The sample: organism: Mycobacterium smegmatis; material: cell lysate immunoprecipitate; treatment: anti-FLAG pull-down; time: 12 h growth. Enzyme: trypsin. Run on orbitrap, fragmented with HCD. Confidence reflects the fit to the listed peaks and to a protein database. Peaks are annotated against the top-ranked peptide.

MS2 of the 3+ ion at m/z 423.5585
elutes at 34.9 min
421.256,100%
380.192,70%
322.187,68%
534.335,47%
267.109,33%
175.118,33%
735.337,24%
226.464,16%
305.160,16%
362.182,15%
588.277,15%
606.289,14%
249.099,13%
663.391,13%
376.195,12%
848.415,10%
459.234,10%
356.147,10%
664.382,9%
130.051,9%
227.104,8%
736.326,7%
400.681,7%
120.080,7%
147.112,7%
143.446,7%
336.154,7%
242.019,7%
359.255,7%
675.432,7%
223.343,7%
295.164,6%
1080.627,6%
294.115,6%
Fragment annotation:
m/z 175.118: y1+ +R
m/z 322.187: y2+ +F
m/z 421.256: y3+ +V
m/z 534.335: y4+ +L
m/z 267.109: b2+ +EH
m/z 380.192: b3+ +L
m/z 606.289: b5+ +PE
m/z 735.337: b6+ +E
m/z 848.415: b7+ +L
m/z 305.160: y2-NH3+
m/z 249.099: b2-H2O+
m/z 362.182: b3-H2O+
m/z 459.234: b4-H2O+
m/z 588.277: b5-H2O+
m/z 227.104: int. PE
m/z 356.147: int. PEE
m/z 120.080: immonium F
ID: EHLPEELVFR - very strong, 99%
Mods: none | Error: -1.9 ppm | Explained intensity: 78% | Bond coverage: 7 of 9 | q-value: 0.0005 | Measured neutral mass: 1267.654 Da